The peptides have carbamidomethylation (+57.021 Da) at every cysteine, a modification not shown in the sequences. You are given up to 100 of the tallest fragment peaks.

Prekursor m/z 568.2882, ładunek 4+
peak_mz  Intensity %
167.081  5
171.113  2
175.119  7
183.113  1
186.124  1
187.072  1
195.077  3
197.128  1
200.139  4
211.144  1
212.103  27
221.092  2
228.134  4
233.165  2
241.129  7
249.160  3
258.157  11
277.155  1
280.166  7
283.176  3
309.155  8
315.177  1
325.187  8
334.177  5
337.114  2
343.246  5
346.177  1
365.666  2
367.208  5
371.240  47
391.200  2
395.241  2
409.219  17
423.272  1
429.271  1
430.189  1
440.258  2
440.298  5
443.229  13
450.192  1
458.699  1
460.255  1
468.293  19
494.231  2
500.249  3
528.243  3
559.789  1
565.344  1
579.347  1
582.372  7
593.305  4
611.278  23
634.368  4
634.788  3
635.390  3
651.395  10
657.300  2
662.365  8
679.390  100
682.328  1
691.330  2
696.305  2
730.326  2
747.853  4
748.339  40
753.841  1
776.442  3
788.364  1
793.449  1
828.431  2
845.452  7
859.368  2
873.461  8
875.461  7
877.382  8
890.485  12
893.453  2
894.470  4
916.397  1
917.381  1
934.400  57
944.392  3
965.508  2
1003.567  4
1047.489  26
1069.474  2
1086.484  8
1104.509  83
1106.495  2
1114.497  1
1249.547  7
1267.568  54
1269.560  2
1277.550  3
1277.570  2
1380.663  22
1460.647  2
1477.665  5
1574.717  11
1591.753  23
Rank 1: TRLPPNPNLYGLGEHSDSFR, probability 98%
Modifications: none; Calculated mass: 2269.1240 Da; Precursor error: -0.1 ppm; Cleavages seen: 16 of 19; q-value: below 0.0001; Species: Sordaria macrospora; Measured neutral mass: 2269.124 Da
Fragment assignments:
171.113	GL internal
175.119	y1
186.124	b3²⁺
187.072	GE internal
200.139	NL-CO internal
211.144	LP internal
212.103	PN internal
221.092	YG internal
228.134	NL internal
241.129	b2-NH3
249.160	LY-CO internal
258.157	b2
277.155	LY internal
283.176	b5²⁺
309.155	PPN internal
325.187	PNL internal
334.177	LYG internal
343.246	a3
365.666	y6-H2O²⁺
371.240	b3
391.200	NLY internal
409.219	y3
430.189	y7-H2O²⁺
440.298	a4
458.699	y8-H2O²⁺
468.293	b4
565.344	b5
611.278	y5
651.395	a6
662.365	b6-NH3
679.390	b6
730.326	y6-H2O
747.853	y13²⁺
748.339	y6
776.442	b7
859.368	y7-H2O
873.461	b8-NH3
877.382	y7
890.485	b8
916.397	y8-H2O
917.381	y8-NH3
934.400	y8
1003.567	b9
1047.489	y9
1104.509	y10
1249.547	y11-H2O
1267.568	y11
1380.663	y12
1477.665	y13-NH3
1574.717	y14-NH3
1591.753	y14

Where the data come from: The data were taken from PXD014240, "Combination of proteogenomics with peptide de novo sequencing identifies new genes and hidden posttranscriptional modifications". This one is from Sordaria macrospora. Sample details: strain: R19027 (wild type); genotype: wild type; genome: PRJNA391581; material: mycelium; time: 7 days; medium: BMM liquid medium; method: trypsin digestion, pH 8. Proteolysis: trypsin.